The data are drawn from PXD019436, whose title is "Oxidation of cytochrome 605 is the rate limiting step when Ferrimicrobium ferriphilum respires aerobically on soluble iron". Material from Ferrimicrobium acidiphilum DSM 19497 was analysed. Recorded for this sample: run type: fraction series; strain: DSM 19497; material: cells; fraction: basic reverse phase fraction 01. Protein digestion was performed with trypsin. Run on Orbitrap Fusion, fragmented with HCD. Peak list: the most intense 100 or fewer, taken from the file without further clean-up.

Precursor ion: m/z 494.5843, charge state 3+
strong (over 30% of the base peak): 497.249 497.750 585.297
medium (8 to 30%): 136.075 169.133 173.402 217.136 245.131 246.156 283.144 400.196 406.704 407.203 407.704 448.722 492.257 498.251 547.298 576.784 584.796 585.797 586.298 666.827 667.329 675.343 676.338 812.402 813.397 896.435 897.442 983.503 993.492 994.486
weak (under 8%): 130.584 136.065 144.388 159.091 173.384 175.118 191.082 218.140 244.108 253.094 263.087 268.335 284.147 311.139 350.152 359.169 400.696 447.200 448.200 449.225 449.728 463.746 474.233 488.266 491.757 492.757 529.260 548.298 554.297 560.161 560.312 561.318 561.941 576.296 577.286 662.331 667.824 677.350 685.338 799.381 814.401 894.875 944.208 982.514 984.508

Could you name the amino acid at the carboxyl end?
R, arginine.

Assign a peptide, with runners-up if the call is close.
{"LMMLPPHDPQFR": "99%"}

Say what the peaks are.
mz,ion
497.249,y8^2
497.750,y8^2 isotope
217.136,a2
547.298,y4
896.435,y7
993.492,y8
245.131,b2
448.722,y7^2
400.196,y6^2
498.251,y8^2 2nd isotope
897.442,y7 isotope
447.200,internal-PPHD
449.225,y7^2 isotope
799.381,y6
548.298,y4 isotope
400.696,y6^2 isotope
218.140,a2 isotope
449.728,y7^2 2nd isotope
175.118,y1
662.331,y5
448.200,internal-PPHD isotope

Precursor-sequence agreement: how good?
Computed m/z 494.5846, giving -0.6 ppm error.

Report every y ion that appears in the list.
y1, y4, y5, y6, y7 and y8.

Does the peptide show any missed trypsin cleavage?
None.

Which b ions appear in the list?
b2.